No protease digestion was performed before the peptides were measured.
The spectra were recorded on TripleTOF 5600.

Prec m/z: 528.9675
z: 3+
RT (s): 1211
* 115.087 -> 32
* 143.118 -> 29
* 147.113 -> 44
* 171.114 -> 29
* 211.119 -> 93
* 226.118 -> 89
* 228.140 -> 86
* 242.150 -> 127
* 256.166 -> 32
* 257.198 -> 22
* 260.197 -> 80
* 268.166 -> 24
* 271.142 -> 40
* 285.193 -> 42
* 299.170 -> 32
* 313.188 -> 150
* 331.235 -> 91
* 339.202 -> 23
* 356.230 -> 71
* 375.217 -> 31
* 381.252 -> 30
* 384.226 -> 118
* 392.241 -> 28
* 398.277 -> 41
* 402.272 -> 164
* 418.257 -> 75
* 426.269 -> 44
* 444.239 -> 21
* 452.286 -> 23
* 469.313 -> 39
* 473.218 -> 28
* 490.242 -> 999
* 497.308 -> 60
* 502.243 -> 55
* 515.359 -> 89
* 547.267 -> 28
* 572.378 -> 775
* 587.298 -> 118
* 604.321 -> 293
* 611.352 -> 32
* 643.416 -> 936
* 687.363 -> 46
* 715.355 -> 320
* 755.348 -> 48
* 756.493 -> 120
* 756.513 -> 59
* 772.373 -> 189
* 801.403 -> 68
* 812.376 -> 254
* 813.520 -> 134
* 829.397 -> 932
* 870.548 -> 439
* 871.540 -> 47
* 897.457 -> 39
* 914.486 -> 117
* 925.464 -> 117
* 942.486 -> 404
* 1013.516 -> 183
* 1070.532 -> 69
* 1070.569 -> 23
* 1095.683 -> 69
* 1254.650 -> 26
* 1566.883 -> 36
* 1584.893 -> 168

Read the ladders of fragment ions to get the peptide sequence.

The precursor at m/z 528.9675, charge 3+, has a neutral mass of 1583.881 Da.

y series, reading in from the C-terminus, initial value water plus a proton (19.018):
y1 147.113: +128.095 = K
y2 260.197: +113.084 = L/I
y3 331.235: +71.038 = A
y4 402.272: +71.037 = A
y5 515.359: +113.087 = L/I
y6 572.378: +57.019 = G
y7 643.416: +71.038 = A
y8 756.493: +113.077 = L/I
y9 813.520: +57.027 = G
y10 870.548: +57.028 = G
From the end of the y ladder to the whole peptide (MH+): 714.34 = an open gap

b ladder as read from the N-terminus, with a proton (1.007) as the base:
b 375.217: +374.210 = an open gap
b 490.242: +115.025 = D
b 587.298: +97.056 = P
b 715.355: +128.057 = Q
b 772.373: +57.018 = G
b 829.397: +57.024 = G
b 942.486: +113.089 = L/I
b 1013.516: +71.030 = A
b 1070.532: +57.016 = G
b 1254.650: +184.118 = a gap, perhaps A + L/I
Going from the last b ion to the whole peptide (MH+ minus water): 312.23 = an open gap

Together the steps give (374.210 Da)DPQGGLAGLAALK, with each open stretch written as its mass. I and L are not distinguished.

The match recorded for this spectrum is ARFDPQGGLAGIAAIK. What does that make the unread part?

374.210 Da is ARF, whose residues add up to 374.207.
Calculated mass 1583.878 Da; observed 1583.881 Da.

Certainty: firm
Explained peaks:
147.113 y1
260.197 y2
331.235 y3
402.272 y4
515.359 y5
572.378 y6
643.416 y7
756.493 y8
813.520 y9
870.548 y10
375.217 b3
490.242 b4
587.298 b5
715.355 b6
772.373 b7
829.397 b8
942.486 b9
1013.516 b10
1070.532 b11
1254.650 b13
211.119 b2-NH3
473.218 b4-NH3
755.348 b7-NH3
812.376 b8-NH3
925.464 b9-NH3
687.363 a6
801.403 a8
914.486 a9
1584.893 prec
143.118 int(GL-CO)
171.114 int(GL)
226.118 int(PQ)
242.150 int(GLA)
256.166 int(IAA)
299.170 int(GGLA)
313.188 int(AGIA)